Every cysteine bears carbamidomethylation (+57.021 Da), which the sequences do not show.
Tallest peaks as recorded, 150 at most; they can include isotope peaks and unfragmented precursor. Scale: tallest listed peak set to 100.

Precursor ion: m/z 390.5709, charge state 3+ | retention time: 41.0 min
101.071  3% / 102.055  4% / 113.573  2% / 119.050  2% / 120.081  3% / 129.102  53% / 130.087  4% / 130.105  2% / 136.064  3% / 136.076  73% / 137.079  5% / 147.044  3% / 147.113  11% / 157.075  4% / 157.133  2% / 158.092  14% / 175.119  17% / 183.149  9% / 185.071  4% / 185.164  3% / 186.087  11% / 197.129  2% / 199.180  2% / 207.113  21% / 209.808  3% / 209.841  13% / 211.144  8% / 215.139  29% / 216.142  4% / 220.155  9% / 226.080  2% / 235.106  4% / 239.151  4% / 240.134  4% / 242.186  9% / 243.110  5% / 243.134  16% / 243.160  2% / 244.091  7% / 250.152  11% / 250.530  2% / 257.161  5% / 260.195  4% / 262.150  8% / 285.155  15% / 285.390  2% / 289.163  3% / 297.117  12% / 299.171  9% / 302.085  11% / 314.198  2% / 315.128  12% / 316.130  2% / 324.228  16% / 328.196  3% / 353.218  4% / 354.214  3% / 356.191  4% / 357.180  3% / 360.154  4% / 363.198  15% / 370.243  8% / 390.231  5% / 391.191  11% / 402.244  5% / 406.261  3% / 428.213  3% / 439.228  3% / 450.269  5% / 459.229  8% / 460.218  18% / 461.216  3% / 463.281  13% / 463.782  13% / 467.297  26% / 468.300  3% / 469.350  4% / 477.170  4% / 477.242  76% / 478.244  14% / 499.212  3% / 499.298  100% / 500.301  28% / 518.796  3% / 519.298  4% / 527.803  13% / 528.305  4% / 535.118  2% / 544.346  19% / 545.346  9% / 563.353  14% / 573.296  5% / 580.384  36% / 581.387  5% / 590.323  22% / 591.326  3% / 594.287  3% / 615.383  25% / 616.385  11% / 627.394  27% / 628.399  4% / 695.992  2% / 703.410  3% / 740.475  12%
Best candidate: KQPILINTSR - 99%
Molecular formula: C51H92N16O15; Precursor error: -1.7 ppm; Cleavages seen: 8 of 9; Observed mass: 1168.691 Da; Order taken from the database: K1-Q2
Peak identities: y4 477.24, b5 580.38, b4 467.30, y5 590.32, y4-NH3 460.22, y1 175.12, internal PIL 324.23, y3 363.20, y1-NH3 158.09, b5-NH3 563.35, y4 isotope 478.24, y2 262.15, y4-H2O 459.23, b2 257.16, b5 isotope 581.39, b4-NH3 450.27, y5-NH3 573.30, b2-NH3 240.13, b2-H2O 239.15, y6 703.41, b3 354.21, b2-H2O^2 120.08, y5 isotope 591.33, b4 isotope 468.30, imm. Q 101.07
Likely also present: LENALKPINR (3+), giving b2 243.13, y2 289.16, b3 357.18, y3 402.24, b4 428.21, y4 499.30, y5 627.39, y6 740.48

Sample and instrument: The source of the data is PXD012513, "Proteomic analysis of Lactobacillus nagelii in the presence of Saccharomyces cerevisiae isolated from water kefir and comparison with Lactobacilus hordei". Sample details: organism: Liquorilactobacillus hordei; strain: TMW 1.1822; material: whole culture cells; treatment: none (single culture); time: 10 hour; medium: water kefir medium. Proteolytic enzyme: trypsin. These are HCD spectra acquired on Q Exactive HF.